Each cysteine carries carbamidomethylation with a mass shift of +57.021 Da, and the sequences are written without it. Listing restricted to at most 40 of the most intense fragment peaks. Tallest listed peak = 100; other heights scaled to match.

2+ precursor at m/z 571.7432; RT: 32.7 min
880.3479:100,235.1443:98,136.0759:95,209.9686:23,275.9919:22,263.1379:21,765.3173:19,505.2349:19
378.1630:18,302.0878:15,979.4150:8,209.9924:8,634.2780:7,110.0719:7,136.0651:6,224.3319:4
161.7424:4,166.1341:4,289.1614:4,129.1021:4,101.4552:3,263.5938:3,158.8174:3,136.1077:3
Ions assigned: 289.1614: y2 +NR | 505.2349: y4 +SE | 634.2780: y5 +E | 765.3173: y6 +M | 880.3479: y7 +D | 979.4150: y8 +V | 263.1379: b2 +YV | 378.1630: b3 +D | 235.1443: a2 | 136.0759: immonium Y
Match: YVDMESENR - 99%
Modifications: none
Molecular formula: C46H71N13O19S
Theoretical neutral mass: 1141.4710 Da
Intensity explained: 78%
Bonds covered: 6 of 8
Observed mass: 1141.472 Da
Order not fixed by the main ion series: S6-E7, N8-R9

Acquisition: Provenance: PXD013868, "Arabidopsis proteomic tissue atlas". The sample originates from Arabidopsis thaliana. Conditions of this sample: strain: Columbia-0; genotype: wild type. Peptides were produced with trypsin as the protease. Spectra were recorded on Q Exactive HF using HCD fragmentation.